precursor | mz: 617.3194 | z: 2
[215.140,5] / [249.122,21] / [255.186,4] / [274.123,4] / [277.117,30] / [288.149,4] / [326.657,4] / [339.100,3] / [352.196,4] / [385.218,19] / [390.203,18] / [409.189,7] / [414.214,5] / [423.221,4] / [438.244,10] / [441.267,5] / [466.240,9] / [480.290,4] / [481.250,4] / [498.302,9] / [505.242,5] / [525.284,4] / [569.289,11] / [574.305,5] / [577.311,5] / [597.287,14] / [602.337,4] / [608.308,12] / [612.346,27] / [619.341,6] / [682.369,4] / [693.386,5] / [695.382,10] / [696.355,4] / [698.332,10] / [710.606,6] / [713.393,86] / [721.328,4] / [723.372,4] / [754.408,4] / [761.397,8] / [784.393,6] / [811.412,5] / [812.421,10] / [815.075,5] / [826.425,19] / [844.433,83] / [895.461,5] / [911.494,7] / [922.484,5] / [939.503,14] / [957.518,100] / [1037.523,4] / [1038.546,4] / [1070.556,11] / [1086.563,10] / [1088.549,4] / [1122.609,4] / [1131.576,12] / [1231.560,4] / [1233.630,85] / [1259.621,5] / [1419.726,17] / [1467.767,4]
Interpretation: FELMTNLHTK
Match probability: 99%
Molecular formula: C55H88N14O16S
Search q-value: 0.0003
Protein: Proteasome activator complex subunit 1 (Psme1, P97371)
Location: 157-166
Species: Mus musculus
Termini: one end was not made by the enzyme
Explained peaks: 249.12 is a2 | 277.12 is b2 | 352.20 is int. LHT | 385.22 is y3 | 390.20 is b3 | 466.24 is int. TNLH | 480.29 is y4-H2O | 498.30 is y4 | 608.31 is precursor-H2O++ | 612.35 is y5 | 695.38 is y6-H2O | 713.39 is y6 | 826.43 is y7-H2O | 844.43 is y7 | 939.50 is y8-H2O | 957.52 is y8 | 1086.56 is y9 | 1233.63 is precursor

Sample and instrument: Sample: Mus musculus. Conditions of this sample: treatment: proximity-dependent biotinylation of Lima1 interactors; extract: anti-biotin antibody enrichment of biotinylated peptides. The digestion used trypsin. Instrument | timsTOF Pro. Fragment m/z values are singly charged equivalents where a charge could be assigned, and as recorded otherwise.